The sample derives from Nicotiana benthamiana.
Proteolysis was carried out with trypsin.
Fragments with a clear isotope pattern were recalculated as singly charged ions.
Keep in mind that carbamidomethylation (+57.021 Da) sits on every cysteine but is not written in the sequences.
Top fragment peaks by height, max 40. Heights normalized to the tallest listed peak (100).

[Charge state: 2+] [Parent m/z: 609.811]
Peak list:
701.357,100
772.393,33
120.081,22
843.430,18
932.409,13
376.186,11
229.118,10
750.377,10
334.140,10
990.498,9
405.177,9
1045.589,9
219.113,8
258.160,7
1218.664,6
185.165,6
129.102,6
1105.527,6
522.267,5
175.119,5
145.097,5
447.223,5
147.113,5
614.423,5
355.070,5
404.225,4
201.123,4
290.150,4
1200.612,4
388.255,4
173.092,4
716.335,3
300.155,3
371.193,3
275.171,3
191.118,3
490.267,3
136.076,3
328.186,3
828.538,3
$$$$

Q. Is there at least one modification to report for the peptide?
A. The answer is no.

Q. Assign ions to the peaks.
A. 175.119 [y1]; 404.225 [y4]; 701.357 [y7]; 772.393 [y8]; 843.430 [y9]; 990.498 [y10]; 1105.527 [y11]; 229.118 [b2]; 376.186 [b3]; 447.223 [b4]; 201.123 [a2]; 191.118 [internal-FA-CO]; 219.113 [internal-FA]; 290.150 [internal-FAA]; 334.140 [internal-DFA]; 405.177 [internal-DFAA]; 120.081 [Imm-F]

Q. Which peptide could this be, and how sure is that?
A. LDFAAPAEAGTR
P(correct): 99%

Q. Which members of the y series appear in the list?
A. y1, y4, y7, y8, y9, y10 and y11.

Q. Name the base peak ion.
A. Identity of m/z 701.357: y7 - the last 7 residues (PAEAGTR), charge 1+.

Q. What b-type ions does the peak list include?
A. b2, b3 and b4.